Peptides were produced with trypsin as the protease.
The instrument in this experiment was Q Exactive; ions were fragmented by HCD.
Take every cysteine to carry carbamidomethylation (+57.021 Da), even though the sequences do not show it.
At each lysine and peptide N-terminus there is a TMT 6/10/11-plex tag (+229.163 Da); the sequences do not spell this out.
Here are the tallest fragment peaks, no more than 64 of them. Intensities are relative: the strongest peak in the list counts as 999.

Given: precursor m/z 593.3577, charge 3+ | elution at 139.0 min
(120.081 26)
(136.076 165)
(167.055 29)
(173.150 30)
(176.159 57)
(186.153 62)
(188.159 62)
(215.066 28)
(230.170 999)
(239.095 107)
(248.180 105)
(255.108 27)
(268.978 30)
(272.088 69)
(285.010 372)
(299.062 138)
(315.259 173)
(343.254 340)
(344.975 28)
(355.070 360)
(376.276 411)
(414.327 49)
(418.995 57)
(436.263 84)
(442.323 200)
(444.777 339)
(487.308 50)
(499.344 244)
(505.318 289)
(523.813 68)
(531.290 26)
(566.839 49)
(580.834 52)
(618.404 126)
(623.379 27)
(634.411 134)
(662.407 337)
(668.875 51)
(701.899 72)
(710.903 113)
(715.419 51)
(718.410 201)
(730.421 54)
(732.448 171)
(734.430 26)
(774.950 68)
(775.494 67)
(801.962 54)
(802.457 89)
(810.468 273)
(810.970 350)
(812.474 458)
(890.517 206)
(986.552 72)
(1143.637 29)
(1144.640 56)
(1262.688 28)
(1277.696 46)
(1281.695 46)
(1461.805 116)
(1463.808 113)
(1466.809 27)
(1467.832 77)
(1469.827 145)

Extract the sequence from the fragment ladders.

The neutral mass of the precursor (m/z 593.3577, 3+) is 1777.051 Da.

y ions in order from the C-terminus, measured from water plus a proton (19.018):
y1 376.276: +357.258 = K(+229.16)
y2 505.318: +129.042 = E
y3 618.404: +113.086 = L/I
y4 732.448: +114.044 = N
Whole peptide (MH+) minus the last y ion: 1045.61 = unidentified residues

In the b series, reading runs from the N-terminus and begins at a proton (1.007):
b1 343.254: +342.247 = L/I with the terminal +229.16
b2 442.323: +99.069 = V
b3 499.344: +57.021 = G
b4 662.407: +163.063 = Y
b5 775.494: +113.087 = L/I
b6 890.517: +115.023 = D

The complement of y 732.448 lies 156.10 from b 890.517: R

Matched peptide: LVGYLDRNLEK. Calculated mass: 1777.050 Da. These steps cannot tell L from I.

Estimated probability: 99%
Interpreted peaks: cleaved tag 230.170 | y1 376.276 | b1 343.254 | y5^2+ 444.777 | b4 662.407 | y2 505.318 | b3 499.344 | b6 890.517 | y10^2+ 718.410 | b2 442.323 | a1 315.259 | y4 732.448 | Imm-Y 136.076 | a4 634.411 | y3 618.404 | y5-17^2+ 436.263 | b10^2+ 701.899 | y6-17 986.552 | b7^2+ 523.813 | b5 775.494 | b8^2+ 580.834 | y9^2+ 668.875 | y4-17 715.419 | y2-18 487.308 | a2 414.327 | b8-17 1143.637 | y8-17 1262.688